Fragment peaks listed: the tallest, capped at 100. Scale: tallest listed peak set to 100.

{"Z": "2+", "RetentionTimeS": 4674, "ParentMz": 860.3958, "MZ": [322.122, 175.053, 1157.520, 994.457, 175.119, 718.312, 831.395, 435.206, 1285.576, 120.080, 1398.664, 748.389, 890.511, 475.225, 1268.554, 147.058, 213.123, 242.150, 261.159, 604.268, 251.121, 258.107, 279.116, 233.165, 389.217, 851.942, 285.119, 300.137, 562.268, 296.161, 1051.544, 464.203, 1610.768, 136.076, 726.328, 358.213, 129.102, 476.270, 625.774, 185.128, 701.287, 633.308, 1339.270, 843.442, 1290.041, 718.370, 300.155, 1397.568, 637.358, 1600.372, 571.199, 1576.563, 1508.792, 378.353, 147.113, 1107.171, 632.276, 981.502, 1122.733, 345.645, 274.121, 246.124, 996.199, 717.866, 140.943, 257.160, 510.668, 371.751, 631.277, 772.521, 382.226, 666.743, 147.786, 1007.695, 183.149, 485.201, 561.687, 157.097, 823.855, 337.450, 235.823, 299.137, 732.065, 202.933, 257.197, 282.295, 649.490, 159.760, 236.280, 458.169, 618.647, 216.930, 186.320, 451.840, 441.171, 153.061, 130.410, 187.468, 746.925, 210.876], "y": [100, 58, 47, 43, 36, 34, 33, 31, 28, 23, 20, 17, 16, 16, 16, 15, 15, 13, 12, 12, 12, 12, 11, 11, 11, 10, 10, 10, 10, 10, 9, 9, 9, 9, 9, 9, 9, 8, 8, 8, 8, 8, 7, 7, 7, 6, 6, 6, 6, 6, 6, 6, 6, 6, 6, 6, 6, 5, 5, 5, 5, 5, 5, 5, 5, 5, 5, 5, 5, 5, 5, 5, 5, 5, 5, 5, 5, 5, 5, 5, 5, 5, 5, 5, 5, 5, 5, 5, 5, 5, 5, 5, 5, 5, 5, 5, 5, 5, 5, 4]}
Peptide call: [+43.0058]-MFLQYYLNEQGDR
Posterior probability: 0.99
Mods: carbamylation on the N-terminus | Formula: C76H110N20O24S | Calculated monoisotopic mass: 1718.7723 Da | Protein match: H/ACA ribonucleoprotein complex subunit 3 (NOP10, Q9NPE3)
Peak assignments:
* 322.122 = b2
* 175.053 = b1
* 1157.520 = y9
* 994.457 = y8
* 175.119 = y1
* 718.312 = y6
* 831.395 = y7
* 435.206 = b3
* 1285.576 = y10
* 120.080 = imm. F
* 1398.664 = y11
* 475.225 = y4
* 1268.554 = y10-NH3
* 147.058 = a1
* 242.150 = int(LQ)
* 261.159 = int(FL)
* 604.268 = y5
* 258.107 = int(EQ)
* 233.165 = int(FL-CO)
* 389.217 = int(FLQ)
* 136.076 = imm. Y
* 726.328 = b5
* 701.287 = y6-NH3

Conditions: Sample organism: Homo sapiens. Enzymatic digestion was performed using trypsin. Spectra were acquired by HCD fragmentation.